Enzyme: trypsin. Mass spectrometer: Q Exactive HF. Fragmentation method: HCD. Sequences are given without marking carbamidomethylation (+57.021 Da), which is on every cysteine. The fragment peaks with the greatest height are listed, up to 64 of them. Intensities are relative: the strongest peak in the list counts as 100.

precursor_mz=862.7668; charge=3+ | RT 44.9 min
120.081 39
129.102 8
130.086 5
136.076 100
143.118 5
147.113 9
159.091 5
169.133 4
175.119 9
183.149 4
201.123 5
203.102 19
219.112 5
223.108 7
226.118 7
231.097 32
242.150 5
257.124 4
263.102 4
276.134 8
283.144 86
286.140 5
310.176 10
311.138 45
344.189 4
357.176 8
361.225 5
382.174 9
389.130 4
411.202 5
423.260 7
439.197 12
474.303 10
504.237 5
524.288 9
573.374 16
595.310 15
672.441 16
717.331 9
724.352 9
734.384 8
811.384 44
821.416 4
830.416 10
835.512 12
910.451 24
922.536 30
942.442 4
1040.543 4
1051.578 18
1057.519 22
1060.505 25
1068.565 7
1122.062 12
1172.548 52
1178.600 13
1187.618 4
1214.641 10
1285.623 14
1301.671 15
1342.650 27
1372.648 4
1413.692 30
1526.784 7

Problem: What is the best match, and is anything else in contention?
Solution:
* TEISFRPNDPQSYESYVVSIVR [99%]

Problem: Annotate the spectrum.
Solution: y1+ (175.12) | y4+ (474.30) | y5+ (573.37) | y6+ (672.44) | y8+ (922.54) | y9+ (1051.58) | y10+ (1214.64) | y11+ (1301.67) | y13+ (1526.78) | y14++ (821.42) | y19++ (1122.06) | y20++ (1178.60) | b2+ (231.10) | b6+ (734.38) | b9+ (1060.51) | b11+ (1285.62) | b12+ (1372.65) | a2+ (203.10) | int(IS) (201.12) | int(PQ) (226.12) | imm. F (120.08) | imm. Y (136.08)

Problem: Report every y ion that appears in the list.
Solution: y1, y4, y5, y6, y8, y9, y10, y11, y13, y14, y19 and y20.